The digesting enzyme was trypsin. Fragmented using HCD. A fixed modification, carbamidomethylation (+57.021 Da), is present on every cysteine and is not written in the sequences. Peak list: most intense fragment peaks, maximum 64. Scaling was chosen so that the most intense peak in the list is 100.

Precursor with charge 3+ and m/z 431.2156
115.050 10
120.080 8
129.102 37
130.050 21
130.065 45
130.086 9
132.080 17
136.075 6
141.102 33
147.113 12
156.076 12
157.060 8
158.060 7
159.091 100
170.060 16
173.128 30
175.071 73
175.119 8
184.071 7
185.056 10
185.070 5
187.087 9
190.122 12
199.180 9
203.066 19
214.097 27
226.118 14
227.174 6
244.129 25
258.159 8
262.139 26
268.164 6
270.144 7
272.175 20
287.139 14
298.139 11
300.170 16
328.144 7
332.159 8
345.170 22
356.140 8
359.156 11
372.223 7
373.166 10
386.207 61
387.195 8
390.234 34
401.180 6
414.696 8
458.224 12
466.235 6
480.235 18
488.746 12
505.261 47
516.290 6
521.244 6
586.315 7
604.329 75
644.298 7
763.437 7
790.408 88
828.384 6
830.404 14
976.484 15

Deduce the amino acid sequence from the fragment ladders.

Precursor at m/z 431.2156 and 3+, hence neutral mass 1290.625 Da.

Take water plus a proton (19.018) as the start and read the y series from the C-terminus:
y1 147.113: +128.095 = K
y2 262.139: +115.026 = D
y3 390.234: +128.095 = K
y4 505.261: +115.027 = D
y5 604.329: +99.068 = V
y6 790.408: +186.079 = W
y7 976.484: +186.076 = W
The last y ion falls 315.15 short of MH+, which corresponds to a stretch that the mass alone does not identify

From these steps alone: (315.15 Da)WWVDKDK.

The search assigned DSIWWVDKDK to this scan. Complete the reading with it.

DSI weighs 315.143, for the gap of 315.15.
The peptide's calculated mass is 1290.624 Da.

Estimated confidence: very strong
Assigned peaks:
ion	m/z
y(1)-H2O	129.102
y(1)-NH3	130.086
y(1)	147.113
imm. W	159.091
a(2)	175.071
b(2)-H2O	185.056
b(2)	203.066
y(2)-H2O	244.129
y(2)	262.139
internal IW-CO	272.175
b(3)-H2O	298.139
internal IW	300.170
internal WW-CO	345.170
internal DKD	359.156
y(3)-H2O	372.223
internal WW	373.166
y(6)-NH3++	387.195
y(3)	390.234
internal WVD	401.180
internal VDKD	458.224
y(7)-NH3++	480.235
y(7)++	488.746
y(4)	505.261
y(5)-H2O	586.315
y(5)	604.329
y(6)	790.408
y(7)	976.484